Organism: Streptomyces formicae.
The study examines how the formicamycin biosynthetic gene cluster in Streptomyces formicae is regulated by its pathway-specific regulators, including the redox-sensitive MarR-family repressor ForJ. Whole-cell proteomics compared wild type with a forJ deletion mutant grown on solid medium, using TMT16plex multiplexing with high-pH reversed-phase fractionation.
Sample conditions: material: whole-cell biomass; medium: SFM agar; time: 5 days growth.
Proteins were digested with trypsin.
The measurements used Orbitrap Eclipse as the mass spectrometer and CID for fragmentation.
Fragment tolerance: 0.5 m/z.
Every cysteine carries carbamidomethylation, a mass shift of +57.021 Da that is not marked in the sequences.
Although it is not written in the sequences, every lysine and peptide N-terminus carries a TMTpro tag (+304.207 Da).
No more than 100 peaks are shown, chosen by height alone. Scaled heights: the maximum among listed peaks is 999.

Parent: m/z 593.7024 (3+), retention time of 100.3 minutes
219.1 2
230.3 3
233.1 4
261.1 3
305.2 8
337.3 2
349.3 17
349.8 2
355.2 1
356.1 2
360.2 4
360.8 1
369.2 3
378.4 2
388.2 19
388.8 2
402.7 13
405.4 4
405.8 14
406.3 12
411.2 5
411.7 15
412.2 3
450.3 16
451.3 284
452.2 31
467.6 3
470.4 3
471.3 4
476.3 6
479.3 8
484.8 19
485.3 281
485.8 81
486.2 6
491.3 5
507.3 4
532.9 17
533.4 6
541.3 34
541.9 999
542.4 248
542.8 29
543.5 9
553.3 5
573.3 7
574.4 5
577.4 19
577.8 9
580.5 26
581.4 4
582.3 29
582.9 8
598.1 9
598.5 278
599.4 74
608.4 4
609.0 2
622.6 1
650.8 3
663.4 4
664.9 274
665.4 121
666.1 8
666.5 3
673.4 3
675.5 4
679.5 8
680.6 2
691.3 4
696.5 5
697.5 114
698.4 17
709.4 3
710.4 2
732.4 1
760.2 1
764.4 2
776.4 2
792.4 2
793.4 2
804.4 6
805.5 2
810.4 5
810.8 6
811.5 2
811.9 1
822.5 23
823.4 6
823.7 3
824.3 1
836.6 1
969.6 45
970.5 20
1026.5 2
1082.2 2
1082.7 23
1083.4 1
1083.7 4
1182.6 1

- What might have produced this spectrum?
  1. TTTTLFLVFK | very strong, 99%

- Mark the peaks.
  451.3 y_1; 452.2 y_1 13C; 485.3 b_6++; 541.9 b_7++; 582.3 b_8-H2O++; 598.5 y_2; 599.4 y_2 13C; 664.9 b_9++; 697.5 y_3; 698.4 y_3 13C; 822.5 b_5; 823.4 b_5 13C; 969.6 b_6; 970.5 b_6 13C; 1082.7 b_7

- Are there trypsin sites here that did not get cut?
  Zero missed sites.

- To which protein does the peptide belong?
  Cytochrome (KY5_6931, A0A291QJP6), residues 794 to 803.

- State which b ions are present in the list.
  b5, b6, b7 and b9.